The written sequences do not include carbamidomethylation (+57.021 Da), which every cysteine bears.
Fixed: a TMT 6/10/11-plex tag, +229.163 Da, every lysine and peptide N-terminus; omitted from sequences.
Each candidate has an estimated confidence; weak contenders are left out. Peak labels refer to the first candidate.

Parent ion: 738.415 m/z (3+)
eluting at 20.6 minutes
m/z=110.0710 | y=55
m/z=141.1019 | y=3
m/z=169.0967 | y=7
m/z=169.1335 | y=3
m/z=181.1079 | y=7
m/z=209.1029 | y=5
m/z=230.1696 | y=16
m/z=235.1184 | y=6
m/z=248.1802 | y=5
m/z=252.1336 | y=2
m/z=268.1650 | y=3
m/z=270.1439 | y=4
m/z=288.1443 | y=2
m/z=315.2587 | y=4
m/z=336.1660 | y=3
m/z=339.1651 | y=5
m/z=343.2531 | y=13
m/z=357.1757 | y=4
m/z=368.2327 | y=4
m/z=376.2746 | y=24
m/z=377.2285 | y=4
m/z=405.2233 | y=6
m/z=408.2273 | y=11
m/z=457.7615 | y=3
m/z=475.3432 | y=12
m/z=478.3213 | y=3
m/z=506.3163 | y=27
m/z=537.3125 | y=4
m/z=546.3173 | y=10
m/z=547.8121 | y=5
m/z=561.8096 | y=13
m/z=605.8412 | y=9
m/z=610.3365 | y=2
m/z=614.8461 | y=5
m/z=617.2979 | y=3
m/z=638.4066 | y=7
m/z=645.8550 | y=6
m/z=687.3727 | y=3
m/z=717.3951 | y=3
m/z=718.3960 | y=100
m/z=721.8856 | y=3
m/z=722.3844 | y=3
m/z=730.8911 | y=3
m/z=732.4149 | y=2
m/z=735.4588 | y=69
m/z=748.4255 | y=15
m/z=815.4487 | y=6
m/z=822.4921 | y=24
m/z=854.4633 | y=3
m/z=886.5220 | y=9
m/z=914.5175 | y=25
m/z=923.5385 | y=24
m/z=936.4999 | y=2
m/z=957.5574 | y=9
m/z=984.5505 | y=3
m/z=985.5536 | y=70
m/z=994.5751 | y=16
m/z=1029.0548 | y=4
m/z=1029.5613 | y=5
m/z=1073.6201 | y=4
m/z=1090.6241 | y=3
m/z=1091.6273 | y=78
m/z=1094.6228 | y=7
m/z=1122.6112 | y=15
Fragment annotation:
y1 376.2746
y2 475.3432
y3 638.4066
y4 735.4588
y4 2+ 368.2327
y5 822.4921
y6 923.5385
y7 994.5751
y8 1091.6273
y8 2+ 546.3173
y9 2+ 614.8461
y12 2+ 748.4255
y14 2+ 854.4633
b1 343.2531
b2 506.3163
b4 718.3960
b5 815.4487
b6 914.5175
b7 985.5536
b8 1122.6112
b8 2+ 561.8096
b9 2+ 610.3365
b10 2+ 645.8550
y8-H2O 1073.6201
y8-H2O 2+ 537.3125
y9-H2O 2+ 605.8412
b11-H2O 2+ 687.3727
b12-H2O 2+ 730.8911
a1 315.2587
a2 478.3213
a6 886.5220
a7 957.5574
a8 1094.6228
parent-H2O 3+ 732.4149
PA-CO internal 141.1019
PA internal 169.0967
AH-CO internal 181.1079
AH internal 209.1029
HP internal 235.1184
PAT-H2O internal 252.1336
PVA internal 268.1650
PAT internal 270.1439
PATS internal 357.1757
PVAH internal 405.2233
imm(H) 110.0710
intact tag 230.1696
Suggested sequence: LYPDPVAHPATSPYVK
Match confidence: 99%
Theoretical neutral mass: 2212.2298 Da
Residues whose order the peaks leave open: P3-D4

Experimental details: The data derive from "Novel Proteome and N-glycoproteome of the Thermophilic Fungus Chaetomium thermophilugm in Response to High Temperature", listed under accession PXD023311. Material from Thermochaetoides thermophila was analysed. Sample conditions: strain: CGMCC 3.17990; material: mycelium; medium: CCM medium; time: 3 days growth; temperature: 30, 50 and 55 °C mixed in one TMT set; fraction: 12. Cleaved with trypsin. Acquired on Q Exactive Plus with HCD.